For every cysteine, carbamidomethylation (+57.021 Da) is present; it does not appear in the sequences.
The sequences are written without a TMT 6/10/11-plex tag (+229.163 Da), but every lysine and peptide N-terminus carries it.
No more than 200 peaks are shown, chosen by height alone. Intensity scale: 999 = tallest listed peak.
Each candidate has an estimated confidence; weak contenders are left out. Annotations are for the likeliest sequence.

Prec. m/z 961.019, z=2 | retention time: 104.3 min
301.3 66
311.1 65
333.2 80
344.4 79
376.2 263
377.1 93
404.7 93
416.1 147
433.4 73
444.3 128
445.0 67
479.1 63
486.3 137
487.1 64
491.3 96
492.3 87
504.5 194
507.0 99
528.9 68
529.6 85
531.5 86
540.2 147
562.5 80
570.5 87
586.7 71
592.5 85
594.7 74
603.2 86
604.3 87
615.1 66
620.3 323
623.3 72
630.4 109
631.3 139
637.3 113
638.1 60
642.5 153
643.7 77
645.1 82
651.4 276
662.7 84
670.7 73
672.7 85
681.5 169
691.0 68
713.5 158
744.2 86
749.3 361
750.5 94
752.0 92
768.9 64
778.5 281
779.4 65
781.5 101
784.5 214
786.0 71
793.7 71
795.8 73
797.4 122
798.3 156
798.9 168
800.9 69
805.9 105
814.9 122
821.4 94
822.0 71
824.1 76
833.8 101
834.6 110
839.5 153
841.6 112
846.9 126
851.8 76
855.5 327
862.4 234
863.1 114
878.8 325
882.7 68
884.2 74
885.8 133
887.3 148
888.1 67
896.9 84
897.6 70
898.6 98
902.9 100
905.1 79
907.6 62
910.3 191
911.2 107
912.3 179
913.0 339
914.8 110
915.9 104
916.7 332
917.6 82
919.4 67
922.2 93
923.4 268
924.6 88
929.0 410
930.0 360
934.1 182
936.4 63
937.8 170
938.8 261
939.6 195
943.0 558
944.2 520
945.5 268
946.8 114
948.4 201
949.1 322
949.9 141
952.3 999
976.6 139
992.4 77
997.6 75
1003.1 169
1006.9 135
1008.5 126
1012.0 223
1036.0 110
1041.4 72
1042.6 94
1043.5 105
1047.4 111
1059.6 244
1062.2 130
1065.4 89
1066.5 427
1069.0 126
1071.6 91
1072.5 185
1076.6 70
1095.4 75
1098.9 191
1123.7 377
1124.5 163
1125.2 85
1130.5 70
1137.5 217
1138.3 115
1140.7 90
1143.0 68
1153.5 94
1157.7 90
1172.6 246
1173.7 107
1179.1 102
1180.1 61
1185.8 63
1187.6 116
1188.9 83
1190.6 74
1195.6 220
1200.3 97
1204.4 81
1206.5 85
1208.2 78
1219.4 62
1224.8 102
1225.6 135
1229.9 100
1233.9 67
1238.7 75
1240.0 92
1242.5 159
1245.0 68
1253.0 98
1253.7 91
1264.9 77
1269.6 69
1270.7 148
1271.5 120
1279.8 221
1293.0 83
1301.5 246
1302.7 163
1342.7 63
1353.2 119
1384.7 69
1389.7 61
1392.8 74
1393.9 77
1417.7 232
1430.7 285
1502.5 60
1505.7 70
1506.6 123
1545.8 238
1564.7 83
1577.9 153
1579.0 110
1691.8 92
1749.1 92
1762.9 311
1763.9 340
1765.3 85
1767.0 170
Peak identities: 376.2 y1; 651.4 y3; 798.3 y4; 945.5 y5; 1059.6 y6; 1172.6 y7; 1430.7 y9; 1577.9 y10; 491.3 b2; 620.3 b3; 749.3 b4; 862.4 b5; 1270.7 b8; 1417.7 b9; 603.2 b3-NH3; 1389.7 a9; 952.3 parent-H2O++; 377.1 y1 13C; 1173.7 y7 13C; 1271.5 b8 13C; 1579.0 y10 13C
Best hit: NFEELNFFFQK
How sure: firm
PTMs: only the fixed ones; Elemental formula: C87[13C]8H135N17[15N]2O23; Matched intensity: 17%; Cleavages seen: 10 of 10; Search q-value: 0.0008; Measured neutral mass: 1920.023 Da; Termini: one end was not made by the enzyme; Order taken from the database: none

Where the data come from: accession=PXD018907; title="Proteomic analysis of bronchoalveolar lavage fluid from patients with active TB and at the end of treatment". This one is from Homo sapiens. Experimental condition: material: bronchoalveolar lavage fluid supernatant; mixed groups: active TB pretreatment and end of treatment in one TMT set; extract: albumin and IgG depleted, C18 StageTip fractionated peptides; fraction: fraction 8. Digestion protease: trypsin. For these measurements the instrument was Orbitrap Fusion Lumos and fragmentation was done by CID. Low-resolution MS/MS; allow 0.5 m/z on fragment masses.